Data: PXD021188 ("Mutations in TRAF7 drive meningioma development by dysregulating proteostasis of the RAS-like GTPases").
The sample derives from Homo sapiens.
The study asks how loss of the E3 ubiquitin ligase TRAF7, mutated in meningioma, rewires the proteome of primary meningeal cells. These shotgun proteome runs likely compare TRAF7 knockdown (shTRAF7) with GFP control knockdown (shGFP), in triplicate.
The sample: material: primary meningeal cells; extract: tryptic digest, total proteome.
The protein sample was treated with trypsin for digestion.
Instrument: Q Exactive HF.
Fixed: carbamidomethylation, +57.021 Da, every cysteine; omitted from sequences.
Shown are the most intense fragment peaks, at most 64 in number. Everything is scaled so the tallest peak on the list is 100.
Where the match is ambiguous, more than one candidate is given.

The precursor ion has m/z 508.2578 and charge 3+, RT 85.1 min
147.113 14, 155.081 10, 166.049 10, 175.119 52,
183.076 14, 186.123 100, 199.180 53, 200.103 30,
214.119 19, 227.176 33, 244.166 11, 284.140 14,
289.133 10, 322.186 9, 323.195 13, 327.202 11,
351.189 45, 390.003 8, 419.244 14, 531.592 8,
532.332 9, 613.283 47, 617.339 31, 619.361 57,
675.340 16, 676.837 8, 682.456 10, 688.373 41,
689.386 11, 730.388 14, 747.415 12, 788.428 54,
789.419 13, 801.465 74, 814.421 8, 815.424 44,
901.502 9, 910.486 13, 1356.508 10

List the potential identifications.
{"RGHFDYQSLLMR": 0.99}

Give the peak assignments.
{"y5": 619.361, "y1": 175.119, "b5": 613.283, "b3": 351.189, "y3": 419.244, "y6-NH3": 730.388, "a3": 323.195, "y7": 910.486, "y6": 747.415, "y2-NH3": 289.133, "y4": 532.332}

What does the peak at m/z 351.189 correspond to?
The ion b3 accounts for m/z 351.189: the first 3 residues (RGH), charge 1+.

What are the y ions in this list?
y1, y3, y4, y5, y6 and y7.

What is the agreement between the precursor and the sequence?
Computed m/z 508.2576, giving +0.3 ppm error.

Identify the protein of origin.
Ubiquitin-conjugating enzyme E2 Z (UBE2Z, Q9H832), residues 305 to 316.